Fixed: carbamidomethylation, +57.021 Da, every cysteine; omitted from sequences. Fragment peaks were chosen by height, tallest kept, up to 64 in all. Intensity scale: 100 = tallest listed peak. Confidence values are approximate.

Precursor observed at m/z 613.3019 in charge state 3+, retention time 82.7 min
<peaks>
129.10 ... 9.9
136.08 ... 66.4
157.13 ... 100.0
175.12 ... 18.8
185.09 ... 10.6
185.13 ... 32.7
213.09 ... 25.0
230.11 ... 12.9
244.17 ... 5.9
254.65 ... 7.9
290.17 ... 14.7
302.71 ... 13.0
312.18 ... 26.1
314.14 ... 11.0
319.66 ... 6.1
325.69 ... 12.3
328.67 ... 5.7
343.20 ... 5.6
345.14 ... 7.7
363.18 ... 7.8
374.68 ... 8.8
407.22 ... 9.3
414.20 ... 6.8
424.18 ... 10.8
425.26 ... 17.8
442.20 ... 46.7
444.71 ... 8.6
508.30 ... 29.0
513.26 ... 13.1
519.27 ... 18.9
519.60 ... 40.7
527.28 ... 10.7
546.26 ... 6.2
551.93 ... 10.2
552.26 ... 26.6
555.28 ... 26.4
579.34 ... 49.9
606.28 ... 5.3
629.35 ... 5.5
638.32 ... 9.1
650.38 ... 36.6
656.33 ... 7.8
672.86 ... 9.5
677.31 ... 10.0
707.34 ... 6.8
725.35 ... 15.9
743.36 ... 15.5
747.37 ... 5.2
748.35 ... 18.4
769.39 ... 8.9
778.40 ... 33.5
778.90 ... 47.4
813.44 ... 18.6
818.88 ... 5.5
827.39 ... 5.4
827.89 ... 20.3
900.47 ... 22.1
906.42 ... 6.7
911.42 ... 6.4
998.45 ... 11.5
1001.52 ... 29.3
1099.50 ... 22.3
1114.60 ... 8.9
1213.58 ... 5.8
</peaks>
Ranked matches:
  ALPDTQITSYAAT[Phospho]LHR | almost certain
Theoretical neutral mass: 1836.8771 Da
Backbone bonds with an ion: 10 of 15
Source protein: Hyccin 2 (HYCC2, Q8IXS8)
Protein's organism: Homo sapiens
Peaks accounted for: 157.13 = a2, 136.08 = Imm-Y, 579.34 = y5-H3PO4, 778.90 = y14-H3PO4(2+) isotope, 442.20 = int PDTQ, 650.38 = y6-H3PO4, 778.40 = y14-H3PO4(2+), 185.13 = b2, 1001.52 = y9-H3PO4, 508.30 = y4-H3PO4, 555.28 = int PDTQI, 312.18 = y2, 213.09 = int PD, 1099.50 = y9, 900.47 = y8-H3PO4, 175.12 = y1, 813.44 = y7-H3PO4, 748.35 = y6, 425.26 = y3, 290.17 = y5-H3PO4(2+), 230.11 = int TQ, 325.69 = y6-H3PO4(2+), 998.45 = y8, 314.14 = int PDT, 185.09 = int PD-CO, 551.93 = y14(3+), 677.31 = y5, 407.22 = y7-H3PO4(2+), 1114.60 = y10-H3PO4, 374.68 = y6(2+), 254.65 = y4-H3PO4(2+), 656.33 = int PDTQIT, 345.14 = int DTQ, 911.42 = y7, 343.20 = int TQI, 818.88 = y14-NH3(2+), 827.39 = y14(2+), 606.28 = y4

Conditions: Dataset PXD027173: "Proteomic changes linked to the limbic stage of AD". The sample under study is from Homo sapiens. Experimental condition: material: brain tissue, perirhinal cortex; clinical group: Alzheimer's disease (Braak stage III-IV); extract: Fe(III)-IMAC phosphopeptide enrichment. The proteins had been digested by trypsin. Instrument and fragmentation method: Q Exactive HF, HCD.